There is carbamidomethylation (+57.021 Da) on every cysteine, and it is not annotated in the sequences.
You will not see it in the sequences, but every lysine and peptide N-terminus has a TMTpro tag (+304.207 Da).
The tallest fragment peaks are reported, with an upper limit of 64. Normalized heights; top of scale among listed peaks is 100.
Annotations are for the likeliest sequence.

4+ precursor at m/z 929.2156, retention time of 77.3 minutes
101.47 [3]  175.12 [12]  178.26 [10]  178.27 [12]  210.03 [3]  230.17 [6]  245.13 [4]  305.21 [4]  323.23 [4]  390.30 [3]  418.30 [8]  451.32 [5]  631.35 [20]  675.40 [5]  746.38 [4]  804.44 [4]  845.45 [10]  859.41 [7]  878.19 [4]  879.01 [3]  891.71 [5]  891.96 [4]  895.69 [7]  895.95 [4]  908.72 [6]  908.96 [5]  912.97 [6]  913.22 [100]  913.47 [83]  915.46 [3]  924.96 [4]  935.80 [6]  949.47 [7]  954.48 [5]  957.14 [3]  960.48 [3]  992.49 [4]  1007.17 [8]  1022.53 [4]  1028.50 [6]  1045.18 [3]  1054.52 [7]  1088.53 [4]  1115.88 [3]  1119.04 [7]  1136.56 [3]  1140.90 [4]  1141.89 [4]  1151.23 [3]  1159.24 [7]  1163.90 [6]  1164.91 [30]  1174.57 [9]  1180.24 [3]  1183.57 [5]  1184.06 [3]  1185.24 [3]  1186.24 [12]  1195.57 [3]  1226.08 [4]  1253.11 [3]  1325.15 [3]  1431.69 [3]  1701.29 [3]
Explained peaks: y1+ at 175.12; y6+ at 631.35; y7+ at 746.38; y8+ at 845.45; y9+ at 960.48; y10+ at 1088.53; y17++ at 954.48; y20++ at 1119.04; y21++ at 1183.57; b1+ at 418.30; b3+ at 675.40; b4+ at 804.44; b15++ at 1054.52; b21+++ at 957.14; b23+++ at 1028.50; y21-H2O++ at 1174.57; y22-NH3++ at 1253.11; a1+ at 390.30; parent-CH4SO++++ at 913.22; parent-NH3++++ at 924.96; intact tag at 305.21; parent-CH4SO++++ 13C at 913.47
Ranked matches: {"LQEEM[Oxidation]LQREEAESTLQSFRQDVDNASLAR": 0.90}
Elemental formula: C148[13C]7H254N44[15N]2O57S | Matched intensity: 58% | Bond coverage: 13 of 28 | From protein: Vimentin (Vim, P20152) | Protein positions: 189-217 | Species: Mus musculus | Measured neutral mass: 3712.833 Da | Residues the ladder does not order: Q2-E3, M5-R8, E10-E12, S13-L15, Q16-R19, N24-A28

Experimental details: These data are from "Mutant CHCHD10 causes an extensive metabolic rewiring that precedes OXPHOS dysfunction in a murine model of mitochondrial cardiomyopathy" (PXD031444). This one is from Mus musculus. Sample conditions: material: heart. Protein cleavage by trypsin. Data were collected with HCD fragmentation on Orbitrap Fusion Lumos.